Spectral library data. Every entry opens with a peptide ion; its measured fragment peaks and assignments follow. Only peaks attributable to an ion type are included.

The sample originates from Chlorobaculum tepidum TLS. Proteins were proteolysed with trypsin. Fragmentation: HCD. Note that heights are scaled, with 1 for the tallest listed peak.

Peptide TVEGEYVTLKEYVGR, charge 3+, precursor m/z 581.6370
183.112:0.04 "b2-18"
187.071:0.12 "internal EG"
187.144:0.05 "internal TL-28"
201.123:0.45 "b2"
215.139:0.05 "internal TL"
229.118:0.04 "internal VE"
232.140:0.08 "y2"
235.144:0.09 "internal YV-28"
263.138:0.06 "internal YV"
293.113:0.08 "internal EY"
298.103:0.13 "internal EGE-18"
316.114:0.28 "internal EGE"
330.166:0.10 "b3"
350.134:0.11 "internal GEY"
479.177:0.06 "internal EGEY"
483.274:0.13 "y8^2+"
494.272:0.16 "y4"
532.809:0.09 "y9^2+"
614.341:0.18 "y10^2+"
623.314:0.35 "y5"
661.283:0.05 "b6-18"
678.862:0.05 "y11^2+"
707.372:0.20 "y12^2+"
707.873:0.23 "y12^2+ isotope"
751.409:0.48 "y6"
762.888:0.19 "y13-18^2+"
771.893:0.45 "y13^2+"
821.423:0.04 "y14^2+"
864.493:0.38 "y7"
948.515:0.05 "y8-17"
965.541:1.00 "y8"
1064.609:0.32 "y9"
1227.673:0.12 "y10"
1356.708:0.04 "y11"
Conf.: 99%

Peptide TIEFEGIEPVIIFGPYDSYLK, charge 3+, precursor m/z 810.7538
187.144:0.66 "a2"
197.128:0.20 "b2-18"
199.180:0.13 "internal II-28"
205.097:0.07 "internal FG"
215.139:0.29 "b2"
227.175:0.10 "internal II"
233.128:0.12 "internal PY-28"
233.165:0.11 "internal IF-28"
243.134:0.07 "internal IE"
259.107:0.08 "internal EF-18"
260.197:0.07 "y2"
261.124:0.05 "internal PY"
261.159:0.05 "internal IF"
277.117:0.07 "internal EF"
300.154:0.06 "internal EGI"
310.213:0.17 "internal PVI"
326.172:0.04 "b3-18"
334.140:0.08 "internal FEG"
344.182:0.12 "b3"
376.150:0.24 "internal PYD"
423.258:0.08 "y3"
433.171:0.14 "internal GPYD"
443.220:0.21 "y7^2+"
463.182:0.11 "internal EFEG"
471.729:0.07 "y8^2+"
491.250:0.06 "b4"
510.292:0.22 "y4"
602.281:0.07 "b5-18"
625.319:0.18 "y5"
626.244:0.06 "internal PYDSY"
659.304:0.17 "b6-18"
677.316:0.16 "b6"
772.385:0.14 "b7-18"
788.381:0.07 "y6"
790.393:0.10 "b7"
885.436:0.48 "y7"
901.429:0.19 "b8-18"
919.443:0.21 "b8"
942.456:1.00 "y8"
1016.488:0.06 "b9"
1089.525:0.68 "y9"
1115.561:0.12 "b10"
1202.608:0.21 "y10"
1315.689:0.10 "y11"
Conf.: 99%

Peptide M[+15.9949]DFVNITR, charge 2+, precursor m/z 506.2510
259.140:0.21 "y2-17"
263.069:0.61 "b2"
346.139:0.20 "b3-64"
389.251:0.21 "y3"
410.137:0.49 "b3"
486.266:0.26 "y4-17"
503.294:0.94 "y4"
602.362:1.00 "y5"
749.431:0.68 "y6"
864.455:0.68 "y7"
Conf.: 99%

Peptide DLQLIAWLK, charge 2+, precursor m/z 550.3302
201.123:1.00 "a2"
229.118:0.25 "b2"
260.197:0.18 "y2"
298.212:0.06 "internal LIA"
355.234:0.06 "internal LQL"
357.177:0.22 "b3"
371.208:0.14 "internal IAW"
446.276:0.17 "y3"
470.261:0.07 "b4"
484.292:0.07 "internal LIAW"
517.314:0.36 "y4"
630.398:0.27 "y5"
743.482:0.31 "y6"
854.515:0.13 "y7-17"
871.541:0.18 "y7"
Conf.: 99%

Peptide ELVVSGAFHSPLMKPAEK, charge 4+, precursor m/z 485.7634
215.139:0.85 "a2"
216.098:0.12 "internal SGA"
222.626:0.07 "y4^2+"
225.123:0.18 "b2-18"
243.133:0.23 "b2"
258.144:0.13 "y2-18"
276.155:0.16 "y2"
298.140:0.22 "internal PAE"
298.176:0.10 "internal SPL"
324.191:0.18 "b3-18"
347.193:0.08 "y3"
363.166:0.06 "internal SGAF"
372.166:0.10 "internal FHS"
426.235:0.09 "y4-18"
444.245:1.00 "y4"
452.577:0.07 "y12^3+"
457.263:0.07 "y8^2+"
500.594:0.18 "y14^3+"
500.778:0.08 "y9^2+"
554.328:0.07 "y5-18"
560.303:0.16 "y10-18^2+"
567.336:0.22 "internal PLMKP"
569.306:0.15 "y10^2+"
572.341:0.20 "y5"
642.840:0.10 "y11^2+"
678.362:0.07 "y12^2+"
703.382:0.15 "y6"
706.872:0.23 "y13^2+"
707.373:0.26 "y13^2+ isotope"
741.382:0.17 "y14-18^2+"
750.387:0.63 "y14^2+"
799.921:0.07 "y15^2+"
800.424:0.09 "y15^2+ isotope"
816.461:0.07 "y7"
913.517:0.66 "y8"
1000.549:0.39 "y9"
1137.607:0.12 "y10"
Conf.: 99%